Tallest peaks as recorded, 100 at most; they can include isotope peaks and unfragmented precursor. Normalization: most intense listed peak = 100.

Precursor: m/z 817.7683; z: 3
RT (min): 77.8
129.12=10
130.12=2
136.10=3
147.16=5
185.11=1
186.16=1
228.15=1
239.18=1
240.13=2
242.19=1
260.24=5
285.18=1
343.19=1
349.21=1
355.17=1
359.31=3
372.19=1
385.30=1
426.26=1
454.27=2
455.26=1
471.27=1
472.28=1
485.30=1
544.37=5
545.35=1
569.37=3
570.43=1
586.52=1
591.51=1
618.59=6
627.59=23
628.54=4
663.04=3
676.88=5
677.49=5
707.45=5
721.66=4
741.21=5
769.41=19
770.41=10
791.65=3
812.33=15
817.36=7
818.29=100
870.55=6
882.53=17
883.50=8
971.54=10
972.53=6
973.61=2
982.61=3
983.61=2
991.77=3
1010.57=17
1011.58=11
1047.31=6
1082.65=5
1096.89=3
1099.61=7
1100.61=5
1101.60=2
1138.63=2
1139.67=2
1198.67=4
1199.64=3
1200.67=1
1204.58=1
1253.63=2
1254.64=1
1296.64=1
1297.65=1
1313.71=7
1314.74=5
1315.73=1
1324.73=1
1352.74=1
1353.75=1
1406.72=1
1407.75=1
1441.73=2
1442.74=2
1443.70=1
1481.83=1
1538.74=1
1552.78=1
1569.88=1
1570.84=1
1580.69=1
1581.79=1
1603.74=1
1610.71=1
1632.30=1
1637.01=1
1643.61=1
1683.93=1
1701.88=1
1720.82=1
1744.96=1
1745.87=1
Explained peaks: 129.12 is y1-H2O, 136.10 is Imm-Y, 147.16 is y1, 185.11 is b2, 242.19 is y2-H2O, 260.24 is y2, 285.18 is b5 2+, 359.31 is y3, 385.30 is b7 2+, 454.27 is b4, 544.37 is y5, 545.35 is y5 M+1, 569.37 is b5, 570.43 is b5 M+1, 618.59 is b11-H2O 2+, 627.59 is b11 2+, 676.88 is b12 2+, 707.45 is y6, 721.66 is y12 2+, 741.21 is b13 2+, 769.41 is b7, 770.41 is b7 M+1, 791.65 is b14 2+, 870.55 is y7, 882.53 is b8, 883.50 is b8 M+1, 971.54 is y8, 972.53 is y8 M+1, 982.61 is a9, 1010.57 is b9, 1011.58 is b9 M+1, 1047.31 is b18 2+, 1082.65 is y9-NH3, 1096.89 is b19 2+, 1099.61 is y9, 1100.61 is y9 M+1, 1138.63 is b10, 1139.67 is b10 M+1, 1198.67 is y10, 1199.64 is y10 M+1, 1253.63 is b11, 1254.64 is b11 M+1, 1296.64 is y11-NH3, 1297.65 is y11-NH3 M+1, 1313.71 is y11, 1314.74 is y11 M+1, 1352.74 is b12, 1353.75 is b12 M+1, 1441.73 is y12, 1442.74 is y12 M+1, 1569.88 is y13, 1744.96 is b15, 1745.87 is b15 M+1
Matches: {"(ac)-AALRDAEIQKDVQTYYGQVLK": "secure"}
PTMs: acetylation on the N-terminus
Monoisotopic mass: 2450.2805 Da
Intensity explained: 60%
Bond coverage: 16 of 20
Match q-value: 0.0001
Protein match: Arsenite methyltransferase (AS3MT, Q9HBK9)
Taxon: Homo sapiens
Precursor neutral mass: 2450.283 Da
Residues the ladder does not order: A1-A2, L3-R4, A6-E7, G17-Q18

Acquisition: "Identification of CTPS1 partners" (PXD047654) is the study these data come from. This one is from Homo sapiens. The study asks which proteins associate with the CTP synthetase CTPS1. GFP-tagged CTPS1 or GFP alone was stably expressed in CTPS1-knockout HEK293T cells and pulled down with anti-GFP beads for interactor identification by LC-MS/MS, with four independent samples per bait. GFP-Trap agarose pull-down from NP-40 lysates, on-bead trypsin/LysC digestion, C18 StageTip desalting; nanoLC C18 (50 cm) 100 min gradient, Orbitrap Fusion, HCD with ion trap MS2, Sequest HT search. Conditions of this sample: strain: HEK293T; material: cells; extract: GFP-Trap immunoprecipitate, on-bead tryptic digest. Digestion protease: trypsin. Instrument used: Orbitrap Fusion. Fragmentation used: HCD. Fragment m/z values are accurate only to about 0.5.